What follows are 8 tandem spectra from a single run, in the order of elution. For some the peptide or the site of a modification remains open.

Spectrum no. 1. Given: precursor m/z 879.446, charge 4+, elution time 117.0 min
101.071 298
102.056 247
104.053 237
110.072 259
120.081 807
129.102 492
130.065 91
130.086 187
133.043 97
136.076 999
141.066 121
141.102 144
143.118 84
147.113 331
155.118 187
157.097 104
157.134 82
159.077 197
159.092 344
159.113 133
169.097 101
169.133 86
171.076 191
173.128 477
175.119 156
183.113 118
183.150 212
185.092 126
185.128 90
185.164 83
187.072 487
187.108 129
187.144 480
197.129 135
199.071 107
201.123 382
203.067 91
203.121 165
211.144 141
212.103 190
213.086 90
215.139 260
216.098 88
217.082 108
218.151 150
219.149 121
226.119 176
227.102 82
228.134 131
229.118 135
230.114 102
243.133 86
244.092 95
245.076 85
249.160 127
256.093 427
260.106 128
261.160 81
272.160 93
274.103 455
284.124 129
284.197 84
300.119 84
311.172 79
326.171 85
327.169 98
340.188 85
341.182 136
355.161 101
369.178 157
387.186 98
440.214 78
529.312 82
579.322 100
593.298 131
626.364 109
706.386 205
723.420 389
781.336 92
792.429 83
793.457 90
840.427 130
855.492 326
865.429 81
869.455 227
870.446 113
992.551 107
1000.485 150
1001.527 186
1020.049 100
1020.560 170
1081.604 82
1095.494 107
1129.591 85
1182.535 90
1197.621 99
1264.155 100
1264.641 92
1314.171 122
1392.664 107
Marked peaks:
y1	147.113
y2	218.151
y9	855.492
y15++	793.457
y15+++	529.312
y19++	992.551
y22++	1197.621
b2	187.072
b3	274.103
b4	387.186
y1-H2O	129.102
y1-NH3	130.086
y2-NH3	201.123
y3-NH3	272.160
b3-H2O	256.093
b4-H2O	369.178
b5-H2O	440.214
a2	159.077
internal PGA	226.119
internal GAV	228.134
imm(Q)	101.071
imm(E)	102.056
imm(M)	104.053
imm(H)	110.072
imm(C(cam))	133.043
imm(Y)	136.076
Peptide matches:
1) GESLADSVQTMSC[Carbamidomethyl]YADVIVLRHPQPGAVELAAK with an M+2 precursor: probable, 90%
Formula: C151H246N42O50S2 | Backbone bonds with an ion: 9 of 32 | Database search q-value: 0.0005 | Protein match: Multifunctional protein CAD (Cad, B2RQC6) | Stretches of unproven order: G1-E2, A5-M11, S12-Y14, A15-I18, V19-Q24, P25-A31

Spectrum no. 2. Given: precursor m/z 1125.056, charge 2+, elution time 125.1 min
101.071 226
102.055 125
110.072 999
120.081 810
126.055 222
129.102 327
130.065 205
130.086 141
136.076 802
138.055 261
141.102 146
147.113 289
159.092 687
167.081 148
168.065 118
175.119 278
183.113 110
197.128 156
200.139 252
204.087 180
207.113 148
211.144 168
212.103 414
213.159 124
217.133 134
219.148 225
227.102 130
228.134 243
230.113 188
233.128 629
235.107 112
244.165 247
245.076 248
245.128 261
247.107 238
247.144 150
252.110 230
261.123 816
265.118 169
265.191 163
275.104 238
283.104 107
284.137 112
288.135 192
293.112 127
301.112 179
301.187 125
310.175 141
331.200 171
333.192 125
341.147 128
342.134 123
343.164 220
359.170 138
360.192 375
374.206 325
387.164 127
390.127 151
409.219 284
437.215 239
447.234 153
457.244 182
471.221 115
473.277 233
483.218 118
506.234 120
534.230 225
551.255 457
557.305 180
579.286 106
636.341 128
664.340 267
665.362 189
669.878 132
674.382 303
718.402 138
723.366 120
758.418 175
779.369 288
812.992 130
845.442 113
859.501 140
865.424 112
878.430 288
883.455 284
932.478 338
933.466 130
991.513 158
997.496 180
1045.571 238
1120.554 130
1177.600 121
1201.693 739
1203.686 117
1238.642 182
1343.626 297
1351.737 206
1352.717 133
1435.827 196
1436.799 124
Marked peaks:
y1	147.113
y2	310.175
y3	457.244
y7	883.455
y8	997.496
y10	1238.642
b2	293.112
y1-H2O	129.102
y1-NH3	130.086
b2-H2O	275.104
b3-H2O	390.127
a1	102.055
a2	265.118
imm(Q)	101.071
imm(F)	120.081
imm(Y)	136.076
Peptide matches:
1) EYDEPYVLLQNPESLFYK with an M+2 precursor: likely, 75%

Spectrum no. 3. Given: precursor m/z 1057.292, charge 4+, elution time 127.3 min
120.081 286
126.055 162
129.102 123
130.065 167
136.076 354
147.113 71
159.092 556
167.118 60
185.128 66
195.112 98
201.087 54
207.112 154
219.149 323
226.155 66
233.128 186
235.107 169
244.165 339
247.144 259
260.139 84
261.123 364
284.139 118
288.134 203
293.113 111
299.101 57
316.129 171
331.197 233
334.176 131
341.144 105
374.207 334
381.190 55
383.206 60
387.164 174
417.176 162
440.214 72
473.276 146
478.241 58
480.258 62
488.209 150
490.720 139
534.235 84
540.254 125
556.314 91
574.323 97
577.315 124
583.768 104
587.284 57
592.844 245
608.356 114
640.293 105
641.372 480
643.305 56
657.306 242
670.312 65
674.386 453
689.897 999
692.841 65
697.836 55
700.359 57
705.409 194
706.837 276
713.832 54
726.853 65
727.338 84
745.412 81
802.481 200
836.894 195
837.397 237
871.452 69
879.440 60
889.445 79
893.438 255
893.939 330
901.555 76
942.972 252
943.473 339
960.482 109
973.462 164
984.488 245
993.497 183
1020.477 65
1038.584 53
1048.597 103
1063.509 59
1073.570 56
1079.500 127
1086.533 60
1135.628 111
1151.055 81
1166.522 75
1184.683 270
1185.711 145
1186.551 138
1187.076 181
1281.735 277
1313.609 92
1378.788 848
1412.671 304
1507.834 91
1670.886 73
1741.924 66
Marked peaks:
y1	147.113
y2	244.165
y3	331.197
y6	674.386
y7	802.481
y8	901.555
y10	1184.683
y10++	592.844
y11	1281.735
y11++	641.372
y12	1378.788
y12++	689.897
y13	1507.834
y14	1670.886
y15	1741.924
b2	247.144
b3	334.176
b9	973.462
b12	1313.609
b12++	657.306
b13	1412.671
b13++	706.837
b15++	836.894
b16++	893.438
b17++	942.972
b18++	993.497
b19++	1086.533
b20++	1151.055
y1-H2O	129.102
y2-H2O	226.155
y13-H2O++	745.412
b8-H2O++	381.190
b13-H2O++	697.836
b18-H2O++	984.488
a2	219.149
internal PP-CO	167.118
internal AI	185.128
internal PP	195.112
internal EA	201.087
internal FS-CO	207.112
internal PY-CO	233.128
internal FS	235.107
internal TW-CO	260.139
internal PY	261.123
internal PW	284.139
internal TW	288.134
internal YE	293.113
internal WE	316.129
internal PDQ	341.144
internal PYI	374.207
internal PWV	383.206
internal WEA	387.164
internal TWE	417.176
internal PDQV	440.214
internal VPYI	473.276
internal PPPW	478.241
internal PPWV	480.258
internal PYIVT	574.323
internal PPPWV	577.315
internal PPWVK	608.356
internal PGPHGH[Carbamidomethyl]	640.293
internal PPPWVK	705.409
imm(F)	120.081
imm(Y)	136.076
imm(W)	159.092
b15++ iso1	837.397
b16++ iso1	893.939
b17++ iso1	943.473
Peptide matches:
1) VFSPGPHGH[Carbamidomethyl]PDQVPYIVTWEAIAYEPPPWVKPFVSPK: unlikely, 35%
2) VFSPGPH[Carbamidomethyl]GHPDQVPYIVTWEAIAYEPPPWVKPFVSPK: unlikely, 35%

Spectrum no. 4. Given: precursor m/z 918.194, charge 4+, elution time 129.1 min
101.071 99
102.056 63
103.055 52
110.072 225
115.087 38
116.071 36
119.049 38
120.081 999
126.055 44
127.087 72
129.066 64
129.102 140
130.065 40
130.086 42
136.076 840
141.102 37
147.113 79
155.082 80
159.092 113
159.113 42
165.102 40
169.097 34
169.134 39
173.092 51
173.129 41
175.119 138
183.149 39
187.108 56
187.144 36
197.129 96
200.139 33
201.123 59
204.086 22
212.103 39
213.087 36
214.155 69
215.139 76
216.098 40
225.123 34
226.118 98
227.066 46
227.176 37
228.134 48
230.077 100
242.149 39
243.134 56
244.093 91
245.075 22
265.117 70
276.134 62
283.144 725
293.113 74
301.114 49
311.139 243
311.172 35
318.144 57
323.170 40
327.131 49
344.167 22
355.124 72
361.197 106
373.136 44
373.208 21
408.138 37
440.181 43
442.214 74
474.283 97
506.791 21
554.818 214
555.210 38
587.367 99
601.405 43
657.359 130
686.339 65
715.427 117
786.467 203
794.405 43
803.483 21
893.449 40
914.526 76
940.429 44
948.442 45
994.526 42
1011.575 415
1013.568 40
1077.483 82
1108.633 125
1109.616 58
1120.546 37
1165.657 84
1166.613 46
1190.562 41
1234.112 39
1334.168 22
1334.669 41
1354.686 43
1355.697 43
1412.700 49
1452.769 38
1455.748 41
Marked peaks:
y1	175.119
y2	361.197
y3	474.283
y4	587.367
y5	715.427
y6	786.467
y7	914.526
y8	1011.575
y9	1108.633
y9++	554.818
y10	1165.657
y13	1452.769
y17++	994.526
y21++	1234.112
y23++	1334.168
b2	311.139
b3	440.181
b4	555.210
y2-NH3	344.167
a2	283.144
internal GP-CO	127.087
internal GP	155.082
internal VS-CO	159.113
internal VS-H2O	169.097
internal SL-CO	173.129
internal VS	187.108
internal SL	201.123
internal QL-CO	214.155
internal EI-CO	215.139
internal GTG	216.098
internal EI-H2O	225.123
internal PQ	226.118
internal ED-H2O	227.066
internal LL	227.176
internal QL	242.149
internal EI	243.134
internal DQ	244.093
internal ED	245.075
internal YE-CO	265.117
internal YE	293.113
internal PPQ	323.170
internal EDQ-H2O	355.124
internal EDQ	373.136
internal YED	408.138
imm(Q)	101.071
imm(E)	102.056
imm(H)	110.072
imm(F)	120.081
imm(Y)	136.076
imm(W)	159.092
y23++ iso1	1334.669
Peptide matches:
1) FYEDQYGVSLFNSMRHEIEGTGPPQAQLLWR with an M+1 precursor: likely, 80%
2) FYEDQYGVSLFN[Deamidated]SMRHEIEGTGPPQAQLLWR: unlikely, 20%
Protein match: Protein Niban 2 (Niban2, Q8R1F1)

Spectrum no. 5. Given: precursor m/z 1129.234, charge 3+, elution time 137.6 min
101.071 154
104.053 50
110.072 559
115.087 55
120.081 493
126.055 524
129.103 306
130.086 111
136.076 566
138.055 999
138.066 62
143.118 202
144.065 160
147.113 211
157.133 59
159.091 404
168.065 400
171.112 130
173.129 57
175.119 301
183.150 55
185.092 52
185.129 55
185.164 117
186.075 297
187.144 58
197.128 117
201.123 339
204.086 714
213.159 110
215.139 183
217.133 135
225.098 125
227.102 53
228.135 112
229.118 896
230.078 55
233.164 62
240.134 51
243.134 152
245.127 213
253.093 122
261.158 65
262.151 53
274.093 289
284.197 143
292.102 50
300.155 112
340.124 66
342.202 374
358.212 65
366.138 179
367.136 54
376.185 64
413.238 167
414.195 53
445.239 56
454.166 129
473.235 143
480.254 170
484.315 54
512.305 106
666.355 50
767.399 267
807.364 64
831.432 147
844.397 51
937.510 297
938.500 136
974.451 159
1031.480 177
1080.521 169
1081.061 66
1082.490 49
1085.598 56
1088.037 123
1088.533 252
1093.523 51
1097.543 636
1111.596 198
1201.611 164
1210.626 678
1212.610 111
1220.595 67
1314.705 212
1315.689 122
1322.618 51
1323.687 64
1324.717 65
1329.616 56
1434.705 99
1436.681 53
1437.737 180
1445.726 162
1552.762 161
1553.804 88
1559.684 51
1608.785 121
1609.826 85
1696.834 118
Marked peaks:
y1	175.119
y2	262.151
y4	480.254
y6	666.355
y7	767.399
y9	937.510
y10	1097.543
y11	1210.626
y12	1323.687
y13	1437.737
y14	1552.762
b2	261.158
b3	376.185
b7	831.432
b9	1088.533
b10	1201.611
b11	1314.705
b12	1445.726
b13	1608.785
b16++	974.451
b17++	1031.480
b18++	1088.037
y2-NH3	245.127
y10-NH3	1080.521
a2	233.164
internal SHD	340.124
internal LLM	358.212
internal HDN	367.136
internal SHDN	454.166
imm(Q)	101.071
imm(M)	104.053
imm(H)	110.072
imm(F)	120.081
imm(Y)	136.076
Peptide matches:
1) LFDLRADQELLMYSHDNIIC[Carbamidomethyl]GITSVAFSR with an M+1 precursor: confident, 99%
Formula: C149H234N40O46S2 | Backbone bonds with an ion: 19 of 28 | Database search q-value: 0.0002 | Stretches of unproven order: L1-F2, L4-D7, Q8-E9, S14-H15, G21-I22, S24-V25, A26-F27

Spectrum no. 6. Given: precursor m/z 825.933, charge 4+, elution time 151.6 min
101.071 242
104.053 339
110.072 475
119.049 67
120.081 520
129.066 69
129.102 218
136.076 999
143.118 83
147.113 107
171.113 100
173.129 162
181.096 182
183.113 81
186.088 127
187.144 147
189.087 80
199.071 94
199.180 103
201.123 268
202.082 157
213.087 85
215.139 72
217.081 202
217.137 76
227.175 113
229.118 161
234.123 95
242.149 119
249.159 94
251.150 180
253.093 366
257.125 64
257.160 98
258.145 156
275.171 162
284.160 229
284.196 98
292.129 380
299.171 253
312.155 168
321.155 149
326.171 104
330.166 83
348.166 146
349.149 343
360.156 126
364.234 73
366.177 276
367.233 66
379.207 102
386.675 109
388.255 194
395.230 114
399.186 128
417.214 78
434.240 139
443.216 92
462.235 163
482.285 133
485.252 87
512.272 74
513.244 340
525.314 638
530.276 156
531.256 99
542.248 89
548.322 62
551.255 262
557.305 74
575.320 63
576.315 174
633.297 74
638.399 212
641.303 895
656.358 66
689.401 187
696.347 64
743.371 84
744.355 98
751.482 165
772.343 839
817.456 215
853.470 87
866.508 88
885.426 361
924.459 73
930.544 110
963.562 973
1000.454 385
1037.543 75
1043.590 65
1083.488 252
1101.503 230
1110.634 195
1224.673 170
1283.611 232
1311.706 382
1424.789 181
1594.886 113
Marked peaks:
y1	147.113
y2	275.171
y3	388.255
y4	525.314
y5	638.399
y6	751.482
y7	866.508
y8	963.562
y8++	482.285
y9	1110.634
y10	1224.673
y11	1311.706
y11++	656.358
y12	1424.789
y14	1594.886
b2	253.093
b3	366.177
b4	513.244
b4++	257.125
b5	641.303
b5++	321.155
b6	772.343
b6++	386.675
b7	885.426
b7++	443.216
b8	1000.454
b9	1101.503
b9++	551.255
y1-H2O	129.102
y2-H2O	257.160
y2-NH3	258.145
y15-NH3++	853.470
b3-H2O	348.166
b9-H2O	1083.488
b9-H2O++	542.248
b11-H2O	1283.611
a4	485.252
internal GL-CO	143.118
internal GL	171.113
internal LS-CO	173.129
internal LS-H2O	183.113
internal QG	186.088
internal TL-CO	187.144
internal DT-CO	189.087
internal DT-H2O	199.071
internal LL-CO	199.180
internal LS	201.123
internal SN	202.082
internal PD	213.087
internal TL	215.139
internal DT	217.081
internal LL	227.175
internal DL	229.118
internal LQ	242.149
internal IH	251.150
internal GLL	284.196
internal YQ	292.129
internal QGL	299.171
internal LDT-H2O	312.155
internal PDI	326.171
internal LDT	330.166
internal YQG	349.149
internal MLD	360.156
internal IIH	364.234
internal HLQ	379.207
internal LYQG	462.235
internal PDIIH	576.315
internal PDIIHL	689.401
imm(Q)	101.071
imm(M)	104.053
imm(H)	110.072
imm(F)	120.081
imm(Y)	136.076
Peptide matches:
1) HDLFQMLDTLSLYQGLLSNFPDIIHLQK with an M+1 precursor: confident, 98%
Formula: C152H235N37O43S | Backbone bonds with an ion: 21 of 27 | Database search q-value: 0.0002 | Protein match: Sorting nexin-33 (Snx33, Q4VAA7) | Stretches of unproven order: H1-D2, L10-Q14, G15-L16

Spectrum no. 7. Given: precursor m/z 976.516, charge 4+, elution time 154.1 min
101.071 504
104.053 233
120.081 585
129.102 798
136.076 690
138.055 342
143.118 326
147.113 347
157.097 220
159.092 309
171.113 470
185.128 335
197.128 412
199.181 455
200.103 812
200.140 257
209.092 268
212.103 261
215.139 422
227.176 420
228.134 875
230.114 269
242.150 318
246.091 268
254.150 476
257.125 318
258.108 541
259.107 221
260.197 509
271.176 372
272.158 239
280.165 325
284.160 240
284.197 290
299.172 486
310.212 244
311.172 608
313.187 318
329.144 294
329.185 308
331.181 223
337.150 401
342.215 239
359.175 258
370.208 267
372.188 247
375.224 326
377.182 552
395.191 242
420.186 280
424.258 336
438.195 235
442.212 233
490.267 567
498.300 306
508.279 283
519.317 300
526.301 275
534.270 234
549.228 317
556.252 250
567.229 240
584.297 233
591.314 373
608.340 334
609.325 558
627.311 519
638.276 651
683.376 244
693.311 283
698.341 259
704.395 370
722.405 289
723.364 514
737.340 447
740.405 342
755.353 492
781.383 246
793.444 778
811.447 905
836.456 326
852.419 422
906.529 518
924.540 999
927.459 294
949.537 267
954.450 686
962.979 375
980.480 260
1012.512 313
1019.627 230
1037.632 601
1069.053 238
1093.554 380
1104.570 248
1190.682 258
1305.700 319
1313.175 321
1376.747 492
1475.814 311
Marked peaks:
y1	147.113
y5	608.340
y6	723.364
y7	836.456
y8	949.537
y10	1190.682
y11	1305.700
y12	1376.747
y13	1475.814
b7	755.353
b9	954.450
y1-H2O	129.102
y5-NH3	591.314
b2-H2O	209.092
b3-H2O	337.150
b4-H2O	438.195
b6-H2O	638.276
b7-H2O	737.340
internal AVA	242.150
internal LGT-H2O	254.150
internal LGT	272.158
internal GLL	284.197
internal VAQ	299.172
internal AQL	313.187
internal AQE	329.144
internal AVAQ	370.208
internal NSGL	372.188
imm(Q)	101.071
imm(F)	120.081
imm(Y)	136.076
Peptide matches:
1) EPQTEAVAQLAQELYNSGLLGTLVADLQLIDFEGKK with an M+1 precursor: probable, 85%
Formula: C174H281N43O58 | Backbone bonds with an ion: 11 of 35 | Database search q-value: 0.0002 | Protein match: Calcium-binding protein 39 (Cab39, Q06138) | Stretches of unproven order: E1-V7, A8-Q9, L10-L23, L27-Q28, F32-K35

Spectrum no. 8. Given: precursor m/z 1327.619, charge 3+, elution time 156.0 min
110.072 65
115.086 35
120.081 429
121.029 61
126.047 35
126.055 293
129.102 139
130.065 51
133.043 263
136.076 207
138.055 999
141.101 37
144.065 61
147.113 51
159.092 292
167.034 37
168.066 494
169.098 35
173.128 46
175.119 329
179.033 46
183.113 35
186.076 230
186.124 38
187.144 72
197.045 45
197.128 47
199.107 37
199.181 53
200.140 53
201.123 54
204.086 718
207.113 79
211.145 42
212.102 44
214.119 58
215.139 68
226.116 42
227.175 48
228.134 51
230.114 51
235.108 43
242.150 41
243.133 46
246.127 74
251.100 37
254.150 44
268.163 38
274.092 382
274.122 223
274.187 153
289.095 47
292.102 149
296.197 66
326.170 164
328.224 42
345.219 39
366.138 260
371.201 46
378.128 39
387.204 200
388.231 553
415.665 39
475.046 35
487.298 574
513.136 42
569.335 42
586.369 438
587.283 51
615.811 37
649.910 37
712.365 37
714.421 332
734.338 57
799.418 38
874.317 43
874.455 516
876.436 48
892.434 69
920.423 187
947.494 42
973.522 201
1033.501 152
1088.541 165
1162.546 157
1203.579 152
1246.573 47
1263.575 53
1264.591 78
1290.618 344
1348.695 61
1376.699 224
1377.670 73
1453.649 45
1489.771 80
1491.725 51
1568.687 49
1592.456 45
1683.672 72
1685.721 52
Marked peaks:
y1	175.119
y2	274.187
y3	388.231
y4	487.298
y5	586.369
y7	714.421
y8	874.455
y9	973.522
y10	1088.541
y11	1203.579
y12	1290.618
y13	1453.649
y14	1568.687
b5	587.283
b6	734.338
b7	920.423
b8	1033.501
b9	1162.546
b11	1376.699
b12	1489.771
b21++	1263.575
y3-NH3	371.201
y5-NH3	569.335
b10-NH3	1246.573
a7	892.434
internal VN-CO	186.124
internal TL-CO	187.144
internal TL-H2O	197.128
internal LL-CO	199.181
internal SF-CO	207.113
internal VN	214.119
internal TL	215.139
internal LL	227.175
internal GAV	228.134
internal SF	235.108
internal LE	243.133
internal LC[Carbamidomethyl]-CO	246.127
internal YS	251.100
internal LC[Carbamidomethyl]	274.122
internal C[Carbamidomethyl]GA	289.095
internal TLL	328.224
internal FDD	378.128
internal LLC[Carbamidomethyl]	387.204
imm(F)	120.081
imm(C(cam))	133.043
imm(Y)	136.076
imm(W)	159.092
Peptide matches:
1) SDLDRFWLETLLC[Carbamidomethyl]LIGESFDDYSDDVC[Carbamidomethyl]GAVVNVR with an M+2 precursor: confident, 98%
Formula: C174H264N44O59S2 | Backbone bonds with an ion: 20 of 33 | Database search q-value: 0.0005 | Stretches of unproven order: S1-R5, T10-L11, C13-D20, G28-A29

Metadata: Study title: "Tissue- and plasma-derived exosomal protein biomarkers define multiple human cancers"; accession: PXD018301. Species in the dataset: Homo sapiens and Mus musculus. The study profiles the proteome of exosomes and exomeres from cancer cell lines, tissue explants, plasma and other bodily fluids to find pan-exosome markers and cancer-specific exosomal protein biomarkers. The digesting enzyme was trypsin. MS2 fragmentation method: HCD.